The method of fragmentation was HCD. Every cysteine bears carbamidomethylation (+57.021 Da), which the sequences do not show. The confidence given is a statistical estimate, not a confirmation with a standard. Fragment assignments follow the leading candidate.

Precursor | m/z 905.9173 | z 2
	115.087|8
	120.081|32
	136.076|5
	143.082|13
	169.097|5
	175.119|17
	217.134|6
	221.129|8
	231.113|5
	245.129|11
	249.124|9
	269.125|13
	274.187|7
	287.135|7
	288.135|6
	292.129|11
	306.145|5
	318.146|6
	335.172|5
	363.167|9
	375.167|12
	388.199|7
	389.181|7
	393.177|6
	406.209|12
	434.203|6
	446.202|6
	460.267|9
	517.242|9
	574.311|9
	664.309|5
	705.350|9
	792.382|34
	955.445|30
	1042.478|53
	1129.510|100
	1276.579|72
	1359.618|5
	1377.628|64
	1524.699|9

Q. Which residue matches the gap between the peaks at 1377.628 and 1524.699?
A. The residue matching the gap of 147.071 is phenylalanine (F), residue mass 147.068.

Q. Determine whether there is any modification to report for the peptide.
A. Modifications to report: none.

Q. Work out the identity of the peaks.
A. y1 +R = 175.119, y2 +V = 274.187, y3 +W = 460.267, y4 +N = 574.311, y5 +M = 705.350, y6 +S = 792.382, y7 +Y = 955.445, y8 +S = 1042.478, y9 +S = 1129.510, y10 +F = 1276.579, y11 +T = 1377.628, y12 +F = 1524.699, b2 +AA = 143.082, b4 +SG = 287.135, b5 +F = 434.203, y11-H2O = 1359.618, b4-H2O = 269.125, b6-H2O = 517.242, b7-H2O = 664.309, a2 = 115.087, a5 = 406.209, int. FT-CO = 221.129, int. FT-H2O = 231.113, int. FT = 249.124, int. GFT-H2O = 288.135, int. SGF = 292.129, int. GFT = 306.145, int. ASGF = 363.167, int. SGFT = 393.177, imm F = 120.081, imm Y = 136.076

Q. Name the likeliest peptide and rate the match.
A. AASGFTFSSYSMNWVR
ID confidence: 0.99
Close rivals: none in contention

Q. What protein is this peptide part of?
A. Immunoglobulin heavy variable 3-21 (IGHV3-21, A0A0B4J1V1), residues 42 to 57.